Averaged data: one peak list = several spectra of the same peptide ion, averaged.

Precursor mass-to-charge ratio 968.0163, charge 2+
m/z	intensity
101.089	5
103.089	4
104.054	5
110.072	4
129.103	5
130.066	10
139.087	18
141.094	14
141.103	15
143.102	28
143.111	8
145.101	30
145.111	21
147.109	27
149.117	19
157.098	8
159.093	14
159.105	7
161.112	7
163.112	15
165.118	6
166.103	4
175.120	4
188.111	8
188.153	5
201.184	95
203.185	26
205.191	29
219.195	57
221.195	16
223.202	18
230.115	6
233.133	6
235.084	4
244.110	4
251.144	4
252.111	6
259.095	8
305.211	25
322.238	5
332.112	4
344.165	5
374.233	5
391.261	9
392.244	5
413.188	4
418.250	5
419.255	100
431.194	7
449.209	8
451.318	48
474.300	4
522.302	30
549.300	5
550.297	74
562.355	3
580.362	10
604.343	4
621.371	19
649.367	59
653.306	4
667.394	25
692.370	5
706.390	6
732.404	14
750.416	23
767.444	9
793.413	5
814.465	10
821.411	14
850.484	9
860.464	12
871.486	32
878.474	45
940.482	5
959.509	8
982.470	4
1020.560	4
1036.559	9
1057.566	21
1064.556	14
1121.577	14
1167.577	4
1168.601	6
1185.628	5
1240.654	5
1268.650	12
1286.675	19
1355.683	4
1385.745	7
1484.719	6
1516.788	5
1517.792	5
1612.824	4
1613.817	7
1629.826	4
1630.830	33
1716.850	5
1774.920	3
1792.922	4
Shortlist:
1. [iTRAQ8plex]-NMVTQWGFSEK[iTRAQ8plex] (confidence 99%)
Modified residues: an iTRAQ 8-plex tag on the N-terminus and an iTRAQ 8-plex tag on K11; Molecular formula: C73[13C]14H135N21[15N]2O24S; Residues the ladder does not order: none
Annotated peaks:
| m/z | ion |
|---|---|
| 104.054 | imm M |
| 159.093 | imm W |
| 230.115 | int TQ |
| 244.110 | int WG |
| 305.211 | cleaved tag |
| 391.261 | a1 |
| 419.255 | b1 |
| 451.318 | y1 |
| 522.302 | a2 |
| 550.297 | b2 |
| 562.355 | y2-H2O |
| 580.362 | y2 |
| 621.371 | a3 |
| 649.367 | b3 |
| 667.394 | y3 |
| 732.404 | b4-H2O |
| 750.416 | b4 |
| 814.465 | y4 |
| 850.484 | a5 |
| 860.464 | b5-H2O |
| 871.486 | y5 |
| 878.474 | b5 |
| 959.509 | precursor-NH3 2+ |
| 1036.559 | a6 |
| 1057.566 | y6 |
| 1064.556 | b6 |
| 1121.577 | b7 |
| 1168.601 | y7-NH3 |
| 1185.628 | y7 |
| 1240.654 | a8 |
| 1268.650 | b8 |
| 1286.675 | y8 |
| 1355.683 | b9 |
| 1385.745 | y9 |
| 1484.719 | b10 |
| 1516.788 | y10 |
| 1517.792 | y10 isotope |

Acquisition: The sample comes from Escherichia coli. The fragments were produced by HCD.